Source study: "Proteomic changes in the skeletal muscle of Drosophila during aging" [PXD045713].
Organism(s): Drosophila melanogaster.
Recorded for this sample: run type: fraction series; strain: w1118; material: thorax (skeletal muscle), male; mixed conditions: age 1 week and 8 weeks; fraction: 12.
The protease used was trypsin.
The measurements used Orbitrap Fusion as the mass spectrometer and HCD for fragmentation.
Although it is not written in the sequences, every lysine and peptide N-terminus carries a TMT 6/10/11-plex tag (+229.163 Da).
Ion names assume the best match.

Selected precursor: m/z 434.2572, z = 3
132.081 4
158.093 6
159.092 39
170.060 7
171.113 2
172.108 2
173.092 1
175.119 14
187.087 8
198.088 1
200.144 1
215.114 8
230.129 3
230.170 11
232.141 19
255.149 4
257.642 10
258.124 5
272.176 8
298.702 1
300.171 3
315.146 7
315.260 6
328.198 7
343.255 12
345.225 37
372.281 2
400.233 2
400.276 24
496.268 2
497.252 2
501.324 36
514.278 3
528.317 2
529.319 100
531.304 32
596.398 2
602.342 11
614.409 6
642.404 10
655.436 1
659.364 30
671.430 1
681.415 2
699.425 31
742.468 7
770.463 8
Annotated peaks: y1 at 175.119, y2 at 232.141, y3 at 345.225, y4 at 531.304, y5 at 602.342, y6 at 659.364, b1 at 343.255, b2 at 400.276, b3 at 529.319, b4 at 642.404, b5 at 699.425, b6 at 770.463, y1-NH3 at 158.093, y2-NH3 at 215.114, y3-NH3 at 328.198, y4-NH3 at 514.278, y4-NH3²⁺ at 257.642, b5-H2O at 681.415, a1 at 315.260, a2 at 372.281, a3 at 501.324, a4 at 614.409, a5 at 671.430, a6 at 742.468, internal-IG at 171.113, internal-AW-CO at 230.129, internal-AW at 258.124, internal-WL-CO at 272.176, internal-WL at 300.171, internal-GAW at 315.146, imm W at 159.092, cleaved tag at 230.170
What it could be:
#1 LGEIGAWLGR (99%)
Theoretical neutral mass: 1299.7502 Da | Precursor mass error: -0.3 ppm | Explained intensity: 93% | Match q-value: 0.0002 | Precursor neutral mass: 1299.750 Da | Residues whose order the peaks leave open: none